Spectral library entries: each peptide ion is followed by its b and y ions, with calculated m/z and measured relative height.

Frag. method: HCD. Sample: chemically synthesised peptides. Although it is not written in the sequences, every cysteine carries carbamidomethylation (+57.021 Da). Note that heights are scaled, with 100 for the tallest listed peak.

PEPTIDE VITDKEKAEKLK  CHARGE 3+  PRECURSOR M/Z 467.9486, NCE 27
1. 595.343	100 [y10^2+]
2. 651.885	27 [y11^2+]
3. 213.160	8 [b2]
4. 487.306	6 [y8^2+]
5. 544.819	4 [y9^2+]
6. 588.372	3 [y5]
7. 147.113	2 [y1]
8. 845.509	2 [y7]
9. 716.466	1 [y6]
10. 388.292	1 [y3]
11. 260.197	1 [y2]
12. 517.334	1 [y4]
13. 294.689	1 [y5^2+]
14. 628.366	1 [b11^2+]
15. 571.824	1 [b10^2+]
16. 973.604	1 [y8]
17. 814.467	1 [b7]
18. 314.207	1 [b3]
19. 358.737	1 [y6^2+]
20. 686.372	1 [b6]
21. 1088.631	1 [y9]
22. 423.258	1 [y7^2+]

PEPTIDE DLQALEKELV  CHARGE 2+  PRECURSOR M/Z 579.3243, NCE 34
1. 229.118	100 [b2]
2. 118.086	89 [y1]
3. 357.177	87 [b3]
4. 927.478	84 [b8]
5. 428.214	75 [b4]
6. 801.472	49 [y7]
7. 231.170	46 [y2]
8. 488.308	43 [y4]
9. 617.350	38 [y5]
10. 730.435	34 [y6]
11. 541.298	26 [b5]
12. 670.341	24 [b6]
13. 1040.562	20 [b9]
14. 464.243	12 [b8^2+]
15. 929.530	11 [y8]
16. 798.436	9 [b7]
17. 465.269	8 [y8^2+]
18. 399.721	7 [b7^2+]
19. 365.721	5 [y6^2+]
20. 360.213	3 [y3]
21. 521.811	1 [y9^2+]
22. 401.239	1 [y7^2+]

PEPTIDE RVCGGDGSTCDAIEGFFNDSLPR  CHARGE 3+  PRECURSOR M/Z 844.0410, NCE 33
1. 1052.516	100 [y9]
2. 1181.559	78 [y10]
3. 848.426	63 [y7]
4. 272.172	61 [y2]
5. 1236.473	48 [b12]
6. 701.358	40 [y6]
7. 472.288	38 [y4]
8. 175.119	33 [y1]
9. 645.277	30 [b6]
10. 1165.436	30 [b11]
11. 995.495	27 [y8]
12. 890.378	27 [b9]
13. 583.222	26 [b11^2+]
14. 587.315	25 [y5]
15. 1349.557	19 [b13]
16. 618.740	17 [b12^2+]
17. 385.256	17 [y3]
18. 789.331	16 [b8]
19. 1294.643	14 [y11]
20. 416.207	9 [b3]

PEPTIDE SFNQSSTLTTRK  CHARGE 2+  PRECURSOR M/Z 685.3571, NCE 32
1. 893.505	100 [y8]
2. 568.307	69 [y10^2+]
3. 806.473	58 [y7]
4. 1021.564	33 [y9]
5. 235.108	33 [b2]
6. 505.309	30 [y4]
7. 1135.607	30 [y10]
8. 719.441	25 [y6]
9. 618.393	15 [y5]
10. 349.151	14 [b3]
11. 477.209	13 [b4]
12. 511.285	10 [y9^2+]
13. 404.262	8 [y3]
14. 641.841	8 [y11^2+]
15. 147.113	6 [y1]
16. 303.214	6 [y2]
17. 612.304	6 [b11^2+]

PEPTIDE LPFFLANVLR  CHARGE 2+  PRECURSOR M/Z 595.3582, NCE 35
1. 832.504	100 [y7]
2. 979.572	73 [y8]
3. 572.352	68 [y5]
4. 685.436	67 [y6]
5. 211.144	51 [b2]
6. 538.816	40 [y9^2+]
7. 175.119	30 [y1]
8. 501.314	18 [y4]
9. 358.213	17 [b3]
10. 505.281	16 [b4]
11. 1076.625	14 [y9]
12. 387.271	7 [y3]
13. 288.203	5 [y2]

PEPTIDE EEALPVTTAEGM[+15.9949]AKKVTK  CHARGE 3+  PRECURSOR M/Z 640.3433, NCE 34
1. 738.908	100 [y14^2+]
2. 330.130	57 [b3]
3. 640.848	57 [y12^2+]
4. 259.092	43 [b2]
5. 147.113	40 [y1]
6. 248.160	37 [y2]
7. 690.382	18 [y13^2+]
8. 878.513	17 [y8]
9. 475.324	14 [y4]
10. 347.229	14 [y3]
11. 1280.688	13 [y12]
12. 1078.593	13 [y10]
13. 1007.555	13 [y9]
14. 590.324	12 [y11^2+]
15. 539.800	10 [y10^2+]
16. 1179.640	9 [y11]
17. 795.450	8 [y15^2+]
18. 674.456	6 [y6]
19. 603.419	5 [y5]
20. 504.281	4 [y9^2+]
21. 443.214	3 [b4]
22. 830.969	3 [y16^2+]